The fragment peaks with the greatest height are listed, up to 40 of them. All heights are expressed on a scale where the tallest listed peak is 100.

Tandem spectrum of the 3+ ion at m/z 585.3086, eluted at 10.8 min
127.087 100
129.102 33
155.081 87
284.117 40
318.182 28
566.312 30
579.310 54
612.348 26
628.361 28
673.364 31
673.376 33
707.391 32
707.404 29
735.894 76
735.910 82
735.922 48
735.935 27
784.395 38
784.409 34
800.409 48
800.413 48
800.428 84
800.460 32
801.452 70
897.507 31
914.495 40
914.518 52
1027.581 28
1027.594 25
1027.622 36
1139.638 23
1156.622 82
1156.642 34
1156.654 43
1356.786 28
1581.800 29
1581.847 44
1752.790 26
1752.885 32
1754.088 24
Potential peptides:
1. GPEGGTVELIQGRAAKGN 99%
Elemental formula: C73H124N24O26
Monoisotopic mass: 1752.9119 Da
Explained intensity: 55%
Source protein: Endoglin (ENG, P17813)
Residues: 498-515
Neutral mass: 1752.904 Da
Peak assignments:
318.182 → y3
673.376 → y7
801.452 → y8
914.518 → y9
1027.594 → y10
1156.642 → y11
628.361 → y12++
1356.786 → y13
707.391 → y14++
735.910 → y15++
800.428 → y16++
566.312 → y17+++
155.081 → b2
284.117 → b3
784.409 → y8-NH3
897.507 → y9-NH3
1139.638 → y11-NH3
1581.847 → y16-H2O
127.087 → a2
579.310 → precursor-H2O+++

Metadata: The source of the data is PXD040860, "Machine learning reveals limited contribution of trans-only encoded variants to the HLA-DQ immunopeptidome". Organism(s): Homo sapiens. Conditions of this sample: run type: fraction series; strain: IHW09004; material: HLA-homozygous B lymphoblastoid cells; medium: RPMI with 15% fetal bovine serum and sodium pyruvate; extract: HLA-DQ-bound peptides (SPVL3 antibody affinity eluate); fraction: RP-HPLC fraction 18. The peptides under study were measured in the absence of a protease digestion step. Acquired on TripleTOF 5600.